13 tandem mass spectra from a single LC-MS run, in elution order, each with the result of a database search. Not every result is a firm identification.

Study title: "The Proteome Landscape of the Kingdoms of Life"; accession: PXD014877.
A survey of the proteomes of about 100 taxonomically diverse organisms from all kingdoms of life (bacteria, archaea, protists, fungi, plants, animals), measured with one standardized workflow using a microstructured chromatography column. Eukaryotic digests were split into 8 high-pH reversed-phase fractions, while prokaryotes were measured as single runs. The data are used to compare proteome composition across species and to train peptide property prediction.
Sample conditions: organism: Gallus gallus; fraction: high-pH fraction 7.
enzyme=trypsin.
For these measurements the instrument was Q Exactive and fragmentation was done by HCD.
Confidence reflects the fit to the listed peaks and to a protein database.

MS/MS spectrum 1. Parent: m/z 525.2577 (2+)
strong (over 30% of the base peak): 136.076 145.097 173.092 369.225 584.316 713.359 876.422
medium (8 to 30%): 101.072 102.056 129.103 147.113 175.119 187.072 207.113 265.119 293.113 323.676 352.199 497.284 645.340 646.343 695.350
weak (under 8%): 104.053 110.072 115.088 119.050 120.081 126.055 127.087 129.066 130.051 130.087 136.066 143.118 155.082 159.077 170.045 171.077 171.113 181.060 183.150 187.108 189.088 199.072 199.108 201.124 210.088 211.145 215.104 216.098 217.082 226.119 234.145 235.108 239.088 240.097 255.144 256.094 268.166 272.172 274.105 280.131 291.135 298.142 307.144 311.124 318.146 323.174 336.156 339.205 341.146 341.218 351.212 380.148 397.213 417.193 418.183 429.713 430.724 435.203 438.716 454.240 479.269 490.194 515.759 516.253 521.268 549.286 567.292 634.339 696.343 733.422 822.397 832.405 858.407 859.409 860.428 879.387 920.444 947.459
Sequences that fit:
#1 TAYESQPPR selected as M+1 | near certain, 99%
Explained intensity: 71%
Ions assigned: y1 (175.119), y2 (272.172), y3 (369.225), y4 (497.284), y5 (584.316), y6 (713.359), y7 (876.422), y7++ (438.716), y8 (947.459), b2 (173.092), b3 (336.156), y2-NH3 (255.144), y3-NH3 (352.199), y5-NH3 (567.292), y6-H2O (695.350), y7-H2O (858.407), y7-H2O++ (429.713), b2-H2O (155.082), b3-H2O (318.146), a2 (145.097), int ES-CO (189.088), int ES-H2O (199.072), int AY-CO (207.113), int SQ (216.098), int ES (217.082), int QP (226.119), int AY (235.108), int YE-CO (265.119), int YE (293.113), int QPP (323.174), int YES (380.148), imm(Q) (101.072), imm(E) (102.056), imm(Y) (136.076), y7-H2O isotope (859.409)

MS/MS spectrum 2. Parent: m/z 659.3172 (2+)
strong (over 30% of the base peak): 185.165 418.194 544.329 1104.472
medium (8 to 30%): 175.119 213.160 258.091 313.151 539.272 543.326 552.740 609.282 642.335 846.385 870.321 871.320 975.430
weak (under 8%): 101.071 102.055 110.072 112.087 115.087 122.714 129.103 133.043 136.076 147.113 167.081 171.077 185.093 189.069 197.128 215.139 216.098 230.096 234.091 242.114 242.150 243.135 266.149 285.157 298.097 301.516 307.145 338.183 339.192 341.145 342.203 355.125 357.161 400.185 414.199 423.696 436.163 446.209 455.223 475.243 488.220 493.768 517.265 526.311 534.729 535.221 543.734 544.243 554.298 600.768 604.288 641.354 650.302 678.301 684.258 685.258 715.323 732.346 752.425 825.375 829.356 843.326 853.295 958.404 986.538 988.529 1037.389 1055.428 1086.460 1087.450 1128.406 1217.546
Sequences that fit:
#1 VIEENQEHYR selected as M+1 | near certain, 99%
Explained intensity: 36%
Ions assigned: y1 (175.119), y2 (338.183), y3 (475.243), y4 (604.288), y5 (732.346), y6 (846.385), y6++ (423.696), y7 (975.430), y7++ (488.220), y8 (1104.472), y8++ (552.740), y9 (1217.546), y9++ (609.282), b2 (213.160), b3 (342.203), y5-NH3 (715.323), y6-NH3 (829.356), y7-NH3 (958.404), y8-H2O (1086.460), y8-NH3 (1087.450), y8-H2O++ (543.734), y9-NH3++ (600.768), a2 (185.165), p-NH3++ (650.302), imm(Q) (101.071), imm(E) (102.055), imm(H) (110.072), imm(R-NH3) (112.087), imm(Y) (136.076)

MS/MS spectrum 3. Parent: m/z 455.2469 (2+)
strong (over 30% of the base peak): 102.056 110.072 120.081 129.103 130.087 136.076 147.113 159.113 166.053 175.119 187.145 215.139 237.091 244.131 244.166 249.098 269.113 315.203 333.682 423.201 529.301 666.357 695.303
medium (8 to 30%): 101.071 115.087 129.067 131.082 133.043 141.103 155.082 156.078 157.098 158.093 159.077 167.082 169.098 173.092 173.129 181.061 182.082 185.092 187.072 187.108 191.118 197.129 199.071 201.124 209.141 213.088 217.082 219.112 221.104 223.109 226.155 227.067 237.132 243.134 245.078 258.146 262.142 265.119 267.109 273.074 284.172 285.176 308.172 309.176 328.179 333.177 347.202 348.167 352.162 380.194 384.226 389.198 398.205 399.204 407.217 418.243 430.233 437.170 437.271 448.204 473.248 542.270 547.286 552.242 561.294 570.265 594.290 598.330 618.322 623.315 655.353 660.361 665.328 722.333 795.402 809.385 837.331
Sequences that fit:
#1 LEHVDAPK selected as M+1 | near certain, 99%
Explained intensity: 41%
Ions assigned: y1 (147.113), y2 (244.166), y3 (315.203), y4 (430.233), y5 (529.301), y6 (666.357), y6++ (333.682), y7 (795.402), y7++ (398.205), b2 (243.134), b3 (380.194), b5 (594.290), b6 (665.328), y1-H2O (129.103), y1-NH3 (130.087), y2-H2O (226.155), y7-H2O++ (389.198), a2 (215.139), int HVD (352.162), int HVDA (423.201), imm(E) (102.056), imm(H) (110.072)

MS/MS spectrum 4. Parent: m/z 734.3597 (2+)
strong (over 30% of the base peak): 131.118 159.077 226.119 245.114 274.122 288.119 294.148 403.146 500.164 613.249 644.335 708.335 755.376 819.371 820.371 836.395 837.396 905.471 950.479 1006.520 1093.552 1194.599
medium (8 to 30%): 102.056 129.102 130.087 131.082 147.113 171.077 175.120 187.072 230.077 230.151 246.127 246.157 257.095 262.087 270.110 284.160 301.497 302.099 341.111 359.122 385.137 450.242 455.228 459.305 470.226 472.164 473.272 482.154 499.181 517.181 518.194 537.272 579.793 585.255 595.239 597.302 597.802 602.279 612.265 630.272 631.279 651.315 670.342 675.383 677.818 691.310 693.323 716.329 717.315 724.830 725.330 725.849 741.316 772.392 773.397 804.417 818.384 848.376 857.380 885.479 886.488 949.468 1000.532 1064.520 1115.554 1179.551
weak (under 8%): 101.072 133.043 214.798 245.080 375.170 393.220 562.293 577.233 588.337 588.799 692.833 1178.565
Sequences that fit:
#1 LC(cam)TSTTESEVK(cam)R | likely, 75%
Ions assigned: y1 (175.120), y3 (459.305), y5 (675.383), y6 (804.417), y7 (905.471), y8 (1006.520), y9 (1093.552), y10 (1194.599), y10++ (597.802), y11++ (677.818), b2 (274.122), b3 (375.170), y10-H2O++ (588.799), a2 (246.127), p-NH3++ (725.849), imm(E) (102.056), imm(C(cam)) (133.043)

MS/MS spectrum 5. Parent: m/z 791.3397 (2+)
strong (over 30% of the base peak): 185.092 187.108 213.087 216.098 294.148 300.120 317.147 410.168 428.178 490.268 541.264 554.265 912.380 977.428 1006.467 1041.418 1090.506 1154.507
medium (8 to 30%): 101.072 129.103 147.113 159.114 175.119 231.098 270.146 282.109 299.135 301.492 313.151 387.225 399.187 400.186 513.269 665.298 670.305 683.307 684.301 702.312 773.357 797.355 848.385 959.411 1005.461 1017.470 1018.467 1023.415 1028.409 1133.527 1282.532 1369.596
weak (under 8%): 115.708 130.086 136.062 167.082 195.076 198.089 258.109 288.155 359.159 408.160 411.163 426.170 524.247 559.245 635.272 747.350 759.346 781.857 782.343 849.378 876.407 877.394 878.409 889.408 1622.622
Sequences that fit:
#1 DPSQIEN(deam)NEPYM(ox)K | very likely, 95%
Explained intensity: 72%
Ions assigned: y1 (147.113), y2 (294.148), y4 (554.265), y5 (683.307), y6 (797.355), y7 (912.380), y8 (1041.418), y9 (1154.507), y11 (1369.596), b2 (213.087), b3 (300.120), b4 (428.178), b5 (541.264), b6 (670.305), b9 (1028.409), y1-H2O (129.103), y1-NH3 (130.086), y4-CH4SO (490.268), y5-H2O (665.298), y7-CH4SO (848.385), y8-CH4SO (977.428), y8-H2O (1023.415), y9-CH4SO (1090.506), b2-H2O (195.076), b3-H2O (282.109), b4-H2O (410.168), a2 (185.092), a4 (400.186), a5 (513.269), p-CH4SO++ (759.346), p-H2O++ (782.343), int SQ-H2O (198.089), int SQ (216.098), int PSQ (313.151), int PYM(ox) (408.160), imm(Q) (101.072)

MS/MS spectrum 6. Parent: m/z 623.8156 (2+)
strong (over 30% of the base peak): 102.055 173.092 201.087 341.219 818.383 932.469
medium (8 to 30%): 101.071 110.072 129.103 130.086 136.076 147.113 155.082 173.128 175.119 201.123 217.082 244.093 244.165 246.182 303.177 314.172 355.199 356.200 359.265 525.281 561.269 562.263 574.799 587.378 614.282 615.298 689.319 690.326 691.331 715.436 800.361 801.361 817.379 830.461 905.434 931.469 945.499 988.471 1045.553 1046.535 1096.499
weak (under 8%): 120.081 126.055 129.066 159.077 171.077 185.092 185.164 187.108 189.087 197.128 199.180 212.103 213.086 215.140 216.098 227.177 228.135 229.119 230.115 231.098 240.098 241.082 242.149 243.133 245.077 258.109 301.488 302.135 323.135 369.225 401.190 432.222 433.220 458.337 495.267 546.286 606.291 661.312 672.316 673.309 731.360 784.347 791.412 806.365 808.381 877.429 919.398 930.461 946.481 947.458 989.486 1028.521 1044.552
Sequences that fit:
#1 AETDN(deam)QEVIVK | very likely, 90%
Explained intensity: 35%
Ions assigned: y1 (147.113), y2 (246.182), y3 (359.265), y4 (458.337), y5 (587.378), y6 (715.436), y7 (830.461), y8 (945.499), y9 (1046.535), b2 (201.087), b3 (302.135), y1-H2O (129.103), y1-NH3 (130.086), y9-H2O (1028.521), a2 (173.092), p-NH3++ (615.298), imm(Q) (101.071), imm(E) (102.055)

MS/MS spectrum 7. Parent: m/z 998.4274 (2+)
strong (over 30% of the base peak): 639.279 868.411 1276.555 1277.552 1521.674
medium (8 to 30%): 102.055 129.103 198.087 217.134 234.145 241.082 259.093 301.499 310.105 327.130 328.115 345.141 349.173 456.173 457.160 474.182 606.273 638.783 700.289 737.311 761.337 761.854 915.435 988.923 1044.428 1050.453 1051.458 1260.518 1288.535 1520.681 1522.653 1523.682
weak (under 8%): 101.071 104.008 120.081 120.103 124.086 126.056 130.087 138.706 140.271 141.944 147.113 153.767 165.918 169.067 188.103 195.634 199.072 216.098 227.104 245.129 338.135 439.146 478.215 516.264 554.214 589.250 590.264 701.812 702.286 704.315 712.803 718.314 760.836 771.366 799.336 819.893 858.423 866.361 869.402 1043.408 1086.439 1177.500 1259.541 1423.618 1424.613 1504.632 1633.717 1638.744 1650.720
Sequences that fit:
#1 QSEEPFPEGQQMQEDSK selected as M+2 | near certain, 98%
Explained intensity: 67%
Ions assigned: y1 (147.113), y2 (234.145), y3 (349.173), y4 (478.215), y5 (606.273), y6 (737.311), y9 (1050.453), y11 (1276.555), y11++ (638.783), y12 (1423.618), y13 (1520.681), y13++ (760.836), b2 (216.098), b3 (345.141), b4 (474.182), b6 (718.314), y1-H2O (129.103), y1-NH3 (130.087), y5-NH3 (589.250), y11-NH3 (1259.541), b2-H2O (198.087), b2-NH3 (199.072), b3-H2O (327.130), b3-NH3 (328.115), b4-H2O (456.173), b4-NH3 (457.160), b5-NH3 (554.214), b6-H2O (700.289), a1 (101.071), a2 (188.103), p-NH3++ (988.923), imm(E) (102.055), imm(F) (120.081), y11++ isotope (639.279), y13++ isotope (761.337), y9 isotope (1051.458), y11 isotope (1277.552), y12 isotope (1424.613), y13 isotope (1521.674)

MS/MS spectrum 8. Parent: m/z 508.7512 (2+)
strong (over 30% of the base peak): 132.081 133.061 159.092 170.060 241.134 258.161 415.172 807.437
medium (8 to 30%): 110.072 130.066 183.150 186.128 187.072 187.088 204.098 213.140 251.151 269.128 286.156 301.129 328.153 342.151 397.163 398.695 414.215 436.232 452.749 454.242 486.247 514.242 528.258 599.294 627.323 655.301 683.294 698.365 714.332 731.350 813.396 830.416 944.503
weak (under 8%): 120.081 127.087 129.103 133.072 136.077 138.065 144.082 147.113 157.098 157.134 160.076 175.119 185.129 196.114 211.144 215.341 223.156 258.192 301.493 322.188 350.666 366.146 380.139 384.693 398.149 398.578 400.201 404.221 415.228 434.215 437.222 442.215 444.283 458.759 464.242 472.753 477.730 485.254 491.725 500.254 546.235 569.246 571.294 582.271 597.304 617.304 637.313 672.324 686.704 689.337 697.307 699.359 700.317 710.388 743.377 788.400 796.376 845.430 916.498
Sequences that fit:
#1 WVNYHLAN | near certain, 99%
Explained intensity: 49%; Peptide ends: one end was not made by the enzyme
Ions assigned: y1 (133.061), y2 (204.098), y4 (454.242), y5 (617.304), y6 (731.350), y7 (830.416), b2 (286.156), b3 (400.201), b5 (700.317), b5++ (350.666), b6 (813.396), y2-NH3 (187.072), y4-H2O (436.232), b4-NH3 (546.235), b5-NH3 (683.294), b5-NH3++ (342.151), b6-NH3 (796.376), b6-NH3++ (398.695), b7-NH3++ (434.215), a2 (258.161), a5 (672.324), int HLA (322.188), int YHL (414.215), int NYH (415.172), int YHLA (485.254), int VNYH (514.242), int NYHL (528.258), imm(H) (110.072), imm(Y) (136.077), imm(W) (159.092)

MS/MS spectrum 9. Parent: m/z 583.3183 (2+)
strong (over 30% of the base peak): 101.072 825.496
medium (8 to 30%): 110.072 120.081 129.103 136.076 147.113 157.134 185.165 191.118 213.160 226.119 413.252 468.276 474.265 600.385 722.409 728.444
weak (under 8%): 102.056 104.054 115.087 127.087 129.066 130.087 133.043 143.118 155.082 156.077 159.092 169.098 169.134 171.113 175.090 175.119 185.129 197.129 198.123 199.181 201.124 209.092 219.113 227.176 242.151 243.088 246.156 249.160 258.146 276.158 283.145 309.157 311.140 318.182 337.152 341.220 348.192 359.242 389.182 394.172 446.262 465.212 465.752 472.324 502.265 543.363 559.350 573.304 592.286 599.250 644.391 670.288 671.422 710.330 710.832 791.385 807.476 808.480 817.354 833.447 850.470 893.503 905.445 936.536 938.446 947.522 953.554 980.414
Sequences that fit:
#1 FAPQYLAVEK | near certain, 99%
Explained intensity: 35%; Peptide ends: one end was not made by the enzyme
Ions assigned: y1 (147.113), y2 (276.158), y4 (446.262), y5 (559.350), y6 (722.409), y7 (850.470), y8 (947.522), y8++ (474.265), b2 (219.113), y1-H2O (129.103), y1-NH3 (130.087), y2-H2O (258.146), y7-NH3 (833.447), y8-NH3++ (465.752), a2 (191.118), int YLA (348.192), int PQY (389.182), int PQYL (502.265), int PQYLA (573.304), imm(Q) (101.072), imm(E) (102.056), imm(F) (120.081), imm(Y) (136.076)

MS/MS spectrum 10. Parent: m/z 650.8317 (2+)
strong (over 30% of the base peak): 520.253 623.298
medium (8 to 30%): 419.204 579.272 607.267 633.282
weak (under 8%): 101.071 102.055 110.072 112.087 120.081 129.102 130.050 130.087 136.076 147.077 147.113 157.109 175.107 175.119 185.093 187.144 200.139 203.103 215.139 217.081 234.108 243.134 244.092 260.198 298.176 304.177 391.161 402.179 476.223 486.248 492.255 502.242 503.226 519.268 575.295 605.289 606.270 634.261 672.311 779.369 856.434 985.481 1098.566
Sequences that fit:
#1 TTIEAIHGLMSQ | very likely, 90%
Explained intensity: 8%; Peptide ends: one end was not made by the enzyme
Ions assigned: y1 (147.077), y2 (234.108), y6 (672.311), y8 (856.434), y9 (985.481), y10 (1098.566), b2 (203.103), y1-NH3 (130.050), y2-NH3 (217.081), b2-H2O (185.093), b3-H2O (298.176), a2 (175.107), imm(Q) (101.071), imm(E) (102.055), imm(H) (110.072)

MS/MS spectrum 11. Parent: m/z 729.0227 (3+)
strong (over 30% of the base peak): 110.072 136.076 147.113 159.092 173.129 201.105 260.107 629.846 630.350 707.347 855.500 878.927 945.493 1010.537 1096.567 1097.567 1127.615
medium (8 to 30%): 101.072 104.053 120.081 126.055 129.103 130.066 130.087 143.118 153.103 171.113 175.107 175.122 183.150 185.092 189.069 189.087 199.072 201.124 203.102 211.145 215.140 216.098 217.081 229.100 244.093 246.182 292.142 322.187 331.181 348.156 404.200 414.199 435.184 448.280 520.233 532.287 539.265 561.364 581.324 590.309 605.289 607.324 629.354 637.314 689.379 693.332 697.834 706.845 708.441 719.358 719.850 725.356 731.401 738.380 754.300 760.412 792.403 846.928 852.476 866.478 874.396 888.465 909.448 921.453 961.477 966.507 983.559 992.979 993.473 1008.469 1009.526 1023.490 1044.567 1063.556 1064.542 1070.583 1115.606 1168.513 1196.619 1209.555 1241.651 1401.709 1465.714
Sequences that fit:
#1 SIPMPGHPVNFSEVTM(ox)AQAR | very likely, 90%
Explained intensity: 20%; Peptide ends: one end was not made by the enzyme
Ions assigned: y1 (175.122), y6 (693.332), y7 (792.403), y8 (921.453), y9 (1008.469), y13 (1465.714), y16++ (878.927), y18++ (992.979), b2 (201.124), y13-CH4SO (1401.709), y16-CH4SO++ (846.928), a2 (173.129), imm(Q) (101.072), imm(M) (104.053), imm(H) (110.072), imm(F) (120.081), y18++ isotope (993.473)

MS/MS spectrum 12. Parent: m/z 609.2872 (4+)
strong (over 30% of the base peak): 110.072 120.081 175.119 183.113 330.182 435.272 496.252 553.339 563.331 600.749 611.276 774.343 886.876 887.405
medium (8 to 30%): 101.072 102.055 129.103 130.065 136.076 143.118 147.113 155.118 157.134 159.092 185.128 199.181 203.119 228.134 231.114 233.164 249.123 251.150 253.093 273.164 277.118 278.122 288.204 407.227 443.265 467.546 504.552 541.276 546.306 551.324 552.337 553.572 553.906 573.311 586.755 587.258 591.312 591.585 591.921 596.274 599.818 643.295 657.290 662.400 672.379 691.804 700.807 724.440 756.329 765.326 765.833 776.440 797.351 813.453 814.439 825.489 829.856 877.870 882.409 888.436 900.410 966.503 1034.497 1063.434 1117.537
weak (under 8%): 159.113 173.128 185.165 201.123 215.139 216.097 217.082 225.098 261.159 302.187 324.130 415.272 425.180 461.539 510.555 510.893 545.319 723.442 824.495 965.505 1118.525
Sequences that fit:
#1 HDATWWHEHLSEENVQFLR | near certain, 99%
Explained intensity: 43%; Peptide ends: one end was not made by the enzyme
Ions assigned: y1 (175.119), y2 (288.204), y3 (435.272), y4 (563.331), y5 (662.400), y6 (776.440), b2 (253.093), b3 (324.130), b4 (425.180), b6 (797.351), b8 (1063.434), b9++ (600.749), b10++ (657.290), b11++ (700.807), b11+++ (467.546), b12++ (765.326), b12+++ (510.555), b13++ (829.856), b13+++ (553.572), b14++ (886.876), b14+++ (591.585), y4-H2O (545.319), y4-NH3 (546.306), b11-H2O++ (691.804), b12-H2O++ (756.329), b14-H2O++ (877.870), a2 (225.098), int TWWH (611.276), imm(Q) (101.072), imm(E) (102.055), imm(H) (110.072), imm(F) (120.081), imm(W) (159.092), b12+++ isotope (510.893), b13+++ isotope (553.906), b14+++ isotope (591.921), b12++ isotope (765.833)

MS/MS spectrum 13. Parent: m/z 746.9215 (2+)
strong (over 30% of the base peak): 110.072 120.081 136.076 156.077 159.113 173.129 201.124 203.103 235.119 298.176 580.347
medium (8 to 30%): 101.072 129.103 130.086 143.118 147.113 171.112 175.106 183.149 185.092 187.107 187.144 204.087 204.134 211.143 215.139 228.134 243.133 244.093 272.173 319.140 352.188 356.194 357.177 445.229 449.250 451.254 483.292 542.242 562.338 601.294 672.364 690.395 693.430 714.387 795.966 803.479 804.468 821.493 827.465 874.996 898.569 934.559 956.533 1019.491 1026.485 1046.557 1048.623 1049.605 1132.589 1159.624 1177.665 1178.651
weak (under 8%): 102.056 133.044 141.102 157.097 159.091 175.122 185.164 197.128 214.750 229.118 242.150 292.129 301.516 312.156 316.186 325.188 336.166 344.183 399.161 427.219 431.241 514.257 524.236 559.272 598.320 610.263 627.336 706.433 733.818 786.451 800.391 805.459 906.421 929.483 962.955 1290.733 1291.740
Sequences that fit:
#1 TTIENIQLPHTLL | near certain, 99%
Explained intensity: 40%; Peptide ends: one end was not made by the enzyme
Ions assigned: y4 (483.292), y5 (580.347), y6 (693.430), y7 (821.493), y8 (934.559), y9 (1048.623), y10 (1177.665), y11 (1290.733), b2 (203.103), b3 (316.186), b4 (445.229), b5 (559.272), b6 (672.364), y5-H2O (562.338), y7-H2O (803.479), y7-NH3 (804.468), b2-H2O (185.092), b3-H2O (298.176), b4-H2O (427.219), b5-NH3 (542.242), a2 (175.106), int PHT (336.166), int TIE (344.183), int NIQ (356.194), int IEN (357.177), int LPHT (449.250), imm(Q) (101.072), imm(E) (102.056), imm(H) (110.072), y11 isotope (1291.740)